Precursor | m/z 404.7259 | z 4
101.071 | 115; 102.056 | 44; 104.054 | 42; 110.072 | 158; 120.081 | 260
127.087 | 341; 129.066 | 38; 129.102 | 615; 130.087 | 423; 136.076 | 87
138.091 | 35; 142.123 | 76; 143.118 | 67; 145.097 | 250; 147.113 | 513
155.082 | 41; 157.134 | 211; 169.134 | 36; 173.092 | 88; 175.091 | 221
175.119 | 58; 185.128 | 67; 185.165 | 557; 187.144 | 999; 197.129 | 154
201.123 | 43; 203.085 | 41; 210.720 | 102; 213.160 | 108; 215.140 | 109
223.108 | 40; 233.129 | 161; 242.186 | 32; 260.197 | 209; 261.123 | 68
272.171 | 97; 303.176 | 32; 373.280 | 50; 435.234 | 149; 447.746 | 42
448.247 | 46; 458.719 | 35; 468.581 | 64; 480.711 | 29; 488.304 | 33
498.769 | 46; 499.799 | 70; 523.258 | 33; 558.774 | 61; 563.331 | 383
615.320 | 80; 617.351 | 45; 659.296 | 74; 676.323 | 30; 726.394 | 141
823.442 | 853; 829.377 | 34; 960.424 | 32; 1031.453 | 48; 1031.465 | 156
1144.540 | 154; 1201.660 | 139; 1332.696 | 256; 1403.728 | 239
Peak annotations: 147.11 is y1, 260.20 is y2, 373.28 is y3, 187.14 is y3^2, 488.30 is y4, 617.35 is y5, 1201.66 is y10, 1332.70 is y11, 1403.73 is y12, 468.58 is y12^3, 213.16 is b2, 129.10 is y1-H2O, 130.09 is y1-NH3, 242.19 is y2-H2O, 726.39 is b13-H2O^2, 185.17 is a2, 102.06 is E immonium, 104.05 is M immonium
Best candidate: VLAMNRGEKEDILK (prob. 99%)
Modified residues: none; Elemental formula: C69H122N20O22S; Monoisotopic mass: 1614.8763 Da; Precursor mass error: -1.1 ppm; Share of listed intensity explained: 46%; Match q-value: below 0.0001; Organism: Bacillus subtilis; Precursor neutral mass: 1614.874 Da; Residues the ladder does not order: V1-L2, N5-K9

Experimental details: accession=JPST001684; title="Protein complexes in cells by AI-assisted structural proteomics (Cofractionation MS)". Source organism: Bacillus subtilis subsp. subtilis str. 168. Conditions of this sample: strain: 168. The peptides result from digestion with trypsin. Spectra from Q Exactive.